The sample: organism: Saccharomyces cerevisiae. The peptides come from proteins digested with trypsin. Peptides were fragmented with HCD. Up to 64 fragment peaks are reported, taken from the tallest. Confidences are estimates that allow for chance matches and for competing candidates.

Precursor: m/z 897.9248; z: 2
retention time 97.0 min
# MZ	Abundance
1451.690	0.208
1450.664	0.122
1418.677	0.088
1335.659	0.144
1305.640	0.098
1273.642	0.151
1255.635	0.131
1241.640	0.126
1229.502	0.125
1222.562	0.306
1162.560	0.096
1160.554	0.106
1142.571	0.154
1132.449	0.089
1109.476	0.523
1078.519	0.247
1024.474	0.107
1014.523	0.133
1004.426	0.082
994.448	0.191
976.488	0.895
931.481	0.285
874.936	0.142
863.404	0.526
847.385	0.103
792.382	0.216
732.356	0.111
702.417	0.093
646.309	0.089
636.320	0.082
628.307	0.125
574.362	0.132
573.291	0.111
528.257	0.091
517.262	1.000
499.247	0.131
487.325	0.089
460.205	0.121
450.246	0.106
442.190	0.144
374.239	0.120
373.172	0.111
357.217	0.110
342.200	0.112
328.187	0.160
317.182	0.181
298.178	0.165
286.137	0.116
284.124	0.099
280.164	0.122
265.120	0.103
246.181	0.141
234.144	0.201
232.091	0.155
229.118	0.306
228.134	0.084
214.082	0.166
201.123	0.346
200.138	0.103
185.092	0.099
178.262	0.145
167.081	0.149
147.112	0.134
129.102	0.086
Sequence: SSGIDLLDFDSQPGESK
Match confidence: 0.99
Mods: none; Formula: C76H119N19O31; Mass error: +1.7 ppm; Backbone bonds with an ion: 11 of 16; Order not fixed by the main ion series: S1-G3, S11-Q12, P13-E15
Peak labels:
129.102 → y1-H2O+
147.112 → y1+
214.082 → b3-H2O+
232.091 → b3+
234.144 → y2+
284.124 → internal-PGE
342.200 → internal-IDL
373.172 → internal-SGID
442.190 → b5-H2O+
460.205 → b5+
499.247 → y5-H2O+
517.262 → y5+
573.291 → b6+
732.356 → y7+
847.385 → y8+
994.448 → y9+
1109.476 → y10+
1222.562 → y11+
1335.659 → y12+
1450.664 → y13+